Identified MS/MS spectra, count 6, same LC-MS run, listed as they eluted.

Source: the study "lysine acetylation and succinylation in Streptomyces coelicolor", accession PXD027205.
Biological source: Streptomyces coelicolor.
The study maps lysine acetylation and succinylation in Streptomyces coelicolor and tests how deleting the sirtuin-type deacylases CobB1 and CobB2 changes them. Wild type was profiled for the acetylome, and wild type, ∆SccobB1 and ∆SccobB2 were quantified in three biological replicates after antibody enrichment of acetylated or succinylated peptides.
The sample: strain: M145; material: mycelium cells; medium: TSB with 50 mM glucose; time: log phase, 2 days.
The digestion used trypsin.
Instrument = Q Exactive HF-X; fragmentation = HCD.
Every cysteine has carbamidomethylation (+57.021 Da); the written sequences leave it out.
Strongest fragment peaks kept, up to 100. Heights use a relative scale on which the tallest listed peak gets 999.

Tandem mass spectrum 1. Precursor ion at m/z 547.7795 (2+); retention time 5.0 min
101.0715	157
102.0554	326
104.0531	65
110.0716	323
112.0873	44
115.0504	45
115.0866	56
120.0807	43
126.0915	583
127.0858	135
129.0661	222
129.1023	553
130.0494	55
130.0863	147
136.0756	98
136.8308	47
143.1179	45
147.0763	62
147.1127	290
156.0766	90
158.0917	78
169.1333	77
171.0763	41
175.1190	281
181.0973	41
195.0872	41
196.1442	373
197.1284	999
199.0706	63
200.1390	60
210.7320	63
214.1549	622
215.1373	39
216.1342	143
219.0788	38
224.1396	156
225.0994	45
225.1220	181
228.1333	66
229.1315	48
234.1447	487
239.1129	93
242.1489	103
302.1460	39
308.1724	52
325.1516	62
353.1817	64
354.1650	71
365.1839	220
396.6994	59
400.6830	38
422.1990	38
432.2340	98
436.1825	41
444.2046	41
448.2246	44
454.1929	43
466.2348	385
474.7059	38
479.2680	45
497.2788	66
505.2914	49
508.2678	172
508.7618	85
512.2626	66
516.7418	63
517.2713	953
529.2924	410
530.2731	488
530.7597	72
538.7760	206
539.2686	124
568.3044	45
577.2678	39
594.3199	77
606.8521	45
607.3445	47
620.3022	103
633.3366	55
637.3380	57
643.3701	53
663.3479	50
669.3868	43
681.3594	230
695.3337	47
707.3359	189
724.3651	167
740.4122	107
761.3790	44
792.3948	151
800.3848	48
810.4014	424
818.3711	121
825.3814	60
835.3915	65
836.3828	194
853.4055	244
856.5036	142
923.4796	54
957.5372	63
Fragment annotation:
147.1127  y1
234.1447  y2
365.1839  y3
466.2348  y4
637.3380  y5
724.3651  y6
853.4055  y7
242.1489  b2
129.1023  y1-H2O
130.0863  y1-NH3
216.1342  y2-H2O
448.2246  y4-H2O
620.3022  y5-NH3
707.3359  y6-NH3
835.3915  y7-H2O
836.3828  y7-NH3
224.1396  b2-H2O
225.1220  b2-NH3
353.1817  b3-H2O
354.1650  b3-NH3
422.1990  b7-H2O(2+)
101.0715  a1
214.1549  a2
538.7760  prec-H2O(2+)
539.2686  prec-NH3(2+)
102.0554  imm. E
104.0531  imm. M
Assignment: QIESK[Carbamyl]TMSK
Confidence: fairly high, 90%

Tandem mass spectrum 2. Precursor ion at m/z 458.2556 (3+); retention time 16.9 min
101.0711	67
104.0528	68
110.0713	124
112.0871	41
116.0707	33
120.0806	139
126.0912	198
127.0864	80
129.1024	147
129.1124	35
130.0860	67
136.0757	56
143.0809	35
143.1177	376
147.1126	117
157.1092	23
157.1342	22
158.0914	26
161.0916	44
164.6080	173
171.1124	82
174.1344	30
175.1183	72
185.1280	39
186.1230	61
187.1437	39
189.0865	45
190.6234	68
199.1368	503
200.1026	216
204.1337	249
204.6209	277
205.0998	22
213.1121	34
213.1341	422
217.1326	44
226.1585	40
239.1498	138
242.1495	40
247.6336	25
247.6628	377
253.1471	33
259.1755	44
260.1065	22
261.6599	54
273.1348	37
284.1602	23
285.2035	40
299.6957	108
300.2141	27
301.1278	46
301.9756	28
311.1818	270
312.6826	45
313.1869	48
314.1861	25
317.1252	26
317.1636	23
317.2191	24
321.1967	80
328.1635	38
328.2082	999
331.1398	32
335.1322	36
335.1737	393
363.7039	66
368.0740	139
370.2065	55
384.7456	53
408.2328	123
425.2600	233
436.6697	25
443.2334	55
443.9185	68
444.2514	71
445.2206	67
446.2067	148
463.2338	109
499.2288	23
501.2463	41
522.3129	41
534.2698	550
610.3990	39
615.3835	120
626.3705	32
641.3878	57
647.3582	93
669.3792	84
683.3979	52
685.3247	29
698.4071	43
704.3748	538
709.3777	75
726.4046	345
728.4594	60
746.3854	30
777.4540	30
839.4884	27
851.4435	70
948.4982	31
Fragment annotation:
147.1126  y1
204.1337  y2
335.1737  y3
463.2338  y4
534.2698  y5
647.3582  y6
704.3748  y7
851.4435  y8
948.4982  y9
328.2082  b2
164.6080  b2(2+)
425.2600  b3
213.1341  b3(2+)
522.3129  b4
261.6599  b4(2+)
669.3792  b5
726.4046  b6
363.7039  b6(2+)
839.4884  b7
129.1024  y1-H2O
130.0860  y1-NH3
186.1230  y2-H2O
317.1636  y3-H2O
445.2206  y4-H2O
446.2067  y4-NH3
311.1818  b2-NH3
408.2328  b3-NH3
204.6209  b3-NH3(2+)
253.1471  b4-NH3(2+)
709.3777  b6-NH3
129.1124  a1
300.2141  a2
641.3878  a5
698.4071  a6
143.1177  internal GI-CO
157.1342  internal IA-CO
171.1124  internal GI
185.1280  internal IA
200.1026  internal AQ
242.1495  internal GIA
260.1065  internal QM
313.1869  internal IAQ
317.1252  internal QMG
370.2065  internal GIAQ
101.0711  imm. Q
104.0528  imm. M
112.0871  imm. R-NH3
120.0806  imm. F
Assignment: RK[Carbamyl]PPFGIAQMGK
Confidence: fairly high, 85%

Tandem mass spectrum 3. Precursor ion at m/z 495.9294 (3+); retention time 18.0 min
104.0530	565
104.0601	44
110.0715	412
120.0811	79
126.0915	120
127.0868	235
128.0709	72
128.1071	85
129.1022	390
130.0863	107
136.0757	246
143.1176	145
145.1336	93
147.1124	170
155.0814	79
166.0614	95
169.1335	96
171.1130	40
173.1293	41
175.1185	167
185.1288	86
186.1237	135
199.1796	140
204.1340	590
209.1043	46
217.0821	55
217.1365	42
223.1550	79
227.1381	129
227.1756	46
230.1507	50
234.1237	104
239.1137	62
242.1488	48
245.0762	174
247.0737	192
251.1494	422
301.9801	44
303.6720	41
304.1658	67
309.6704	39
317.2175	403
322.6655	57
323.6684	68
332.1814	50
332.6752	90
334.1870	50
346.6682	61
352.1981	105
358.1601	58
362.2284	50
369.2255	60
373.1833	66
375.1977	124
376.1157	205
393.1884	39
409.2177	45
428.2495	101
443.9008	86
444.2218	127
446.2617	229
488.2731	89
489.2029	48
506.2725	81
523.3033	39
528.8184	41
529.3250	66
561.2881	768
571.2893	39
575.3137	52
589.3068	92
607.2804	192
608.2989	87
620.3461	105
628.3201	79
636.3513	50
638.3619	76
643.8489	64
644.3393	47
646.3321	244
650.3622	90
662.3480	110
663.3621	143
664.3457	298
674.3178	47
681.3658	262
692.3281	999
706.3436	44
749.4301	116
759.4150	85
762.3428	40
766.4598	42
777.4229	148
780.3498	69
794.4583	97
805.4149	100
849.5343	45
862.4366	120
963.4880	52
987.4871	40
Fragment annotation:
147.1124  y1
204.1340  y2
317.2175  y3
446.2617  y4
561.2881  y5
692.3281  y6
346.6682  y6(2+)
805.4149  y7
862.4366  y8
963.4880  y9
251.1494  b2
352.1981  b3
523.3033  b4
681.3658  b6
794.4583  b7
129.1022  y1-H2O
130.0863  y1-NH3
186.1237  y2-H2O
428.2495  y4-H2O
674.3178  y6-H2O
334.1870  b3-H2O
506.2725  b4-NH3
303.6720  b5-H2O(2+)
304.1658  b5-NH3(2+)
663.3621  b6-H2O
664.3457  b6-NH3
332.1814  b6-H2O(2+)
332.6752  b6-NH3(2+)
777.4229  b7-NH3
223.1550  a2
766.4598  a7
143.1176  internal GL-CO
171.1130  internal GL
217.0821  internal DE-CO
239.1137  internal HT
245.0762  internal DE
247.0737  internal MD
358.1601  internal DEL
376.1157  internal MDE
489.2029  internal LMDE
104.0530  imm. M
110.0715  imm. H
Assignment: LHTK[Carbamyl]TGLMDELGK
Confidence: fairly high, 90%

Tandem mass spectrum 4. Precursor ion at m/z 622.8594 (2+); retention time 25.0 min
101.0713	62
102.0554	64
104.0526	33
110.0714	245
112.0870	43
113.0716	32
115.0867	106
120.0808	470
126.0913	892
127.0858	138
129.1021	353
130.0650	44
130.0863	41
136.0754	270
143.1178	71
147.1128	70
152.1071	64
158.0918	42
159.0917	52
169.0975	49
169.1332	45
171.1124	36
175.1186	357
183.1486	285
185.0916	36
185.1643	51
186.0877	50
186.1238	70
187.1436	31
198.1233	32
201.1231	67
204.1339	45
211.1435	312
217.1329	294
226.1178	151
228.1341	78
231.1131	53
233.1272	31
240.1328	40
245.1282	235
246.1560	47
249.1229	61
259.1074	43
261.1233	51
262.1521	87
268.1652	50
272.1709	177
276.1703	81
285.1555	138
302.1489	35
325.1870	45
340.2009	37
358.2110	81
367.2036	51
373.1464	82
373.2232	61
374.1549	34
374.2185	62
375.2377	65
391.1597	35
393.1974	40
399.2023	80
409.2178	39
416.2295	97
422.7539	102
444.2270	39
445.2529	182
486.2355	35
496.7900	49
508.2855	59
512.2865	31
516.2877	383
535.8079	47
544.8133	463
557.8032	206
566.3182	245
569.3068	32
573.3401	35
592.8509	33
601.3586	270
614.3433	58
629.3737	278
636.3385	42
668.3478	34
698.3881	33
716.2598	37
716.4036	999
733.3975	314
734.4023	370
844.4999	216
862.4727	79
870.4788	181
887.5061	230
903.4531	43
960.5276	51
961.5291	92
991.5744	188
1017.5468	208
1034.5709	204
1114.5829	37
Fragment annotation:
175.1186  y1
246.1560  y2
374.2185  y3
445.2529  y4
516.2877  y5
629.3737  y6
716.4036  y7
887.5061  y8
1034.5709  y9
566.3182  y10(2+)
211.1435  b2
358.2110  b3
535.8079  b10(2+)
158.0918  y1-NH3
698.3881  y7-H2O
870.4788  y8-NH3
1017.5468  y9-NH3
1114.5829  y10-NH3
557.8032  y10-NH3(2+)
340.2009  b3-H2O
512.2865  b4-NH3
183.1486  a2
614.3433  prec-NH3(2+)
416.2295  internal PFK[Carbamyl]
101.0713  imm. Q
112.0870  imm. R-NH3
120.0808  imm. F
Assignment: LPFK[Carbamyl]SLAAQAR
Confidence: fairly high, 90%

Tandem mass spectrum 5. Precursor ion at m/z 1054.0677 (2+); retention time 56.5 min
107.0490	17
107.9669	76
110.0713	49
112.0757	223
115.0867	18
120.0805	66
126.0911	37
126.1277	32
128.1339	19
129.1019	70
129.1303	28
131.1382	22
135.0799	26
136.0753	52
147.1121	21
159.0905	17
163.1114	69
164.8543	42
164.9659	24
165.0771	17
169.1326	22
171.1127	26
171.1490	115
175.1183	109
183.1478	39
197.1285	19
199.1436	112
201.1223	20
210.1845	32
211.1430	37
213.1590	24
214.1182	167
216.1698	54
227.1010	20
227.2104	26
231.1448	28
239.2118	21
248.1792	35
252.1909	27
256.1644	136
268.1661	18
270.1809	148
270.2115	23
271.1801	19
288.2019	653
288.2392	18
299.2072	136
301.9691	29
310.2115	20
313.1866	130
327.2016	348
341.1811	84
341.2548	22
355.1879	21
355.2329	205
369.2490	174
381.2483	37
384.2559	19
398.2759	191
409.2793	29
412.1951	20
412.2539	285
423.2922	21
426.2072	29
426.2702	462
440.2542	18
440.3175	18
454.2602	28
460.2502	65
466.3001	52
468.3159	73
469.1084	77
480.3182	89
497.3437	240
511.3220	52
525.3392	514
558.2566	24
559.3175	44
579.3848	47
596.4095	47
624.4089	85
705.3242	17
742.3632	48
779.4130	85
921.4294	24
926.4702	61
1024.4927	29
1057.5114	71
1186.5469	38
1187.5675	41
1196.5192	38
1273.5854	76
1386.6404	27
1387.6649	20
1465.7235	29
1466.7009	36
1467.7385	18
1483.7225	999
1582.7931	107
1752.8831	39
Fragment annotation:
175.1183  y1
288.2019  y2
460.2502  y4
559.3175  y5
926.4702  y8
1057.5114  y9
1186.5469  y10
1273.5854  y11
1483.7225  y13
742.3632  y13(2+)
1582.7931  y14
1752.8831  y16
199.1436  b2
355.2329  b3
412.2539  b4
525.3392  b5
624.4089  b6
1466.7009  y13-NH3
171.1490  a2
497.3437  a5
596.4095  a6
169.1326  internal VP-CO
171.1127  internal GL
183.1478  internal PL-CO
197.1285  internal VP
201.1223  internal LS
211.1430  internal PL
213.1590  internal LV
214.1182  internal K[Formyl]G
256.1644  internal VK[Formyl]
270.1809  internal GLV
310.2115  internal LVP
313.1866  internal VK[Formyl]G
327.2016  internal K[Formyl]GL
423.2922  internal LVPL
426.2702  internal VK[Formyl]GL
558.2566  internal PLSEM
705.3242  internal PLSEMF
120.0805  imm. F
136.0753  imm. Y
Assignment: VVK[Formyl]GLVPLSEMFGYVGDLR
Confidence: fairly high, 90%

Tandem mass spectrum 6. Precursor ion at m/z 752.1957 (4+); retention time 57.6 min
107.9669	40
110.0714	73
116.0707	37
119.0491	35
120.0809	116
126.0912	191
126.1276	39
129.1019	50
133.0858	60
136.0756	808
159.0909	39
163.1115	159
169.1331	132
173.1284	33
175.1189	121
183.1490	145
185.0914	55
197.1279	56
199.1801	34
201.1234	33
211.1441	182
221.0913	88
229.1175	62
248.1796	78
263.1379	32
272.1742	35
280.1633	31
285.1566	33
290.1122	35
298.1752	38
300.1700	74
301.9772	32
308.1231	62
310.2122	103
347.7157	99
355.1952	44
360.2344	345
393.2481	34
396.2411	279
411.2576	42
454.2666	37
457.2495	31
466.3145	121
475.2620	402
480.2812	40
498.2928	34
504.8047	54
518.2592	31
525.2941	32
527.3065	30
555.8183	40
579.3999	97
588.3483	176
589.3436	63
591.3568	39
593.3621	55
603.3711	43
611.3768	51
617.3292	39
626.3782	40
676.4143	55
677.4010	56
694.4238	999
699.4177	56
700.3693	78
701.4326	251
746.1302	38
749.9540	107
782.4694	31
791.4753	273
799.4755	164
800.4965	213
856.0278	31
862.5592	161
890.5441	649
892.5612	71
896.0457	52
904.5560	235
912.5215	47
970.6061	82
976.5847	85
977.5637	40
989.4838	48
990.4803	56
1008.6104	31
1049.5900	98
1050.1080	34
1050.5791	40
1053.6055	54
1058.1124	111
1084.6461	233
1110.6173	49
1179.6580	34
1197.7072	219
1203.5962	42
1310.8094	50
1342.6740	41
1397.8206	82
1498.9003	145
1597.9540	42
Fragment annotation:
175.1189  y1
360.2344  y3
475.2620  y4
159.0909  y4(3+)
588.3483  y5
701.4326  y6
800.4965  y7
970.6061  y8
1084.6461  y9
1310.8094  y11
699.4177  y12(2+)
1498.9003  y13
749.9540  y13(2+)
1597.9540  y14
799.4755  y14(2+)
856.0278  y15(2+)
904.5560  y16(2+)
603.3711  y16(3+)
976.5847  y18(2+)
1058.1124  y19(2+)
466.3145  b4
579.3999  b5
694.4238  b6
347.7157  b6(2+)
791.4753  b7
396.2411  b7(2+)
890.5441  b8
1053.6055  b9
527.3065  b9(2+)
1110.6173  b10
555.8183  b10(2+)
457.2495  y4-H2O
896.0457  y16-NH3(2+)
1049.5900  y19-NH3(2+)
676.4143  b6-H2O
677.4010  b6-NH3
1179.6580  b11-H2O
169.1331  internal PV-CO
173.1284  internal VT-CO
183.1490  internal PL-CO
185.0914  internal SP
197.1279  internal PV
201.1234  internal VT
211.1441  internal PL
221.0913  internal YG
229.1175  internal ID
263.1379  internal VY
280.1633  internal SPL-H2O
285.1566  internal NK[Acetyl]
290.1122  internal YGS-H2O
298.1752  internal SPL
308.1231  internal YGS
310.2122  internal PVI
355.1952  internal GSPL
411.2576  internal PLVT
498.2928  internal PLVTS
611.3768  internal PLVTSL
126.0912  imm. K(ac)-NH3
136.0756  imm. Y
Assignment: RPVIIDPVYGSPLVTSLINK[Acetyl]VLLN[Deamidated]GKR picked at isotope +1
Confidence: fairly high, 90%